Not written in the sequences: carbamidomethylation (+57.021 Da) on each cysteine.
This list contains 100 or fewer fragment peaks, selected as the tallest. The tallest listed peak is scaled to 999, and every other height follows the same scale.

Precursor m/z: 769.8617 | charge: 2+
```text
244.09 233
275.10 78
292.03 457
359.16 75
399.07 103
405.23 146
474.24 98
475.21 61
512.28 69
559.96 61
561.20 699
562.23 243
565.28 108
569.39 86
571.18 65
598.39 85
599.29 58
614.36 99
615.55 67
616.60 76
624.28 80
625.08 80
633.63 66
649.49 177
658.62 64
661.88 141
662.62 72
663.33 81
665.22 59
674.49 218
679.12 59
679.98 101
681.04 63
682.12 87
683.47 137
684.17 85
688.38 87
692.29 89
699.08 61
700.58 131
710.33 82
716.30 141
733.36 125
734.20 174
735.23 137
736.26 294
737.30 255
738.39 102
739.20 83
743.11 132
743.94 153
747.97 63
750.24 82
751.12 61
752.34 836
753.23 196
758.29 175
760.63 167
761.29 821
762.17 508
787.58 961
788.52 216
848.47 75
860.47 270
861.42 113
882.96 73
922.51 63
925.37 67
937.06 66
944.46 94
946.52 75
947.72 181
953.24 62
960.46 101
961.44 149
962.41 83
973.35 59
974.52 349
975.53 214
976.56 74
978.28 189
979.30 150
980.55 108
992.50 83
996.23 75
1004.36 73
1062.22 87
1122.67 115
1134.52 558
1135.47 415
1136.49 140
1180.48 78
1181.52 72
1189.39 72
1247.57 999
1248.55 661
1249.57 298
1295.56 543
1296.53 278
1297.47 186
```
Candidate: YQLCNVSISDDPK
Conf.: 0.99
Mods: only the fixed ones
Formula: C65H103N17O24S
Calculated monoisotopic mass: 1537.7083 Da
Intensity explained: 43%
From protein: Uncharacterized protein (CHLRE_03g182600v5, A8JH69)
Residues: 224-236
Taxon: Chlamydomonas reinhardtii
Measured neutral mass: 1537.709 Da
Peak labels:
244.09	y2
275.10	b2-NH3
292.03	b2
359.16	y3
405.23	b3
474.24	y4
561.20	y5
562.23	y5 isotope
565.28	b4
624.28	y11^2
674.49	y6
688.38	y12^2
848.47	b7-NH3
860.47	y8
861.42	y8 isotope
960.46	b8-H2O
961.44	b8-NH3
962.41	b8-NH3 isotope
974.52	y9
975.53	y9 isotope
978.28	b8
979.30	b8 isotope
1134.52	y10
1135.47	y10 isotope
1180.48	b10
1181.52	b10 isotope
1247.57	y11
1248.55	y11 isotope
1295.56	b11
1296.53	b11 isotope

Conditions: This one is from Chlamydomonas reinhardtii. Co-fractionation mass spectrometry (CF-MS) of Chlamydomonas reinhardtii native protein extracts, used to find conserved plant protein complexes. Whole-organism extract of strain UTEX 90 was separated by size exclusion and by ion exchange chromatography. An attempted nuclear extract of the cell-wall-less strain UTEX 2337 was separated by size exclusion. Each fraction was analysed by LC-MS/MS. The sample: run type: fraction series; strain: UTEX 2337 (cell wall-less); material: whole cells; extract: nuclear extract (CelLytic PN kit); method: size exclusion fractionation (BioSep-SEC-s4000), Orbitrap Fusion; fraction: 14. The digesting enzyme was trypsin. The fragment scans are low resolution (about ±0.5 m/z).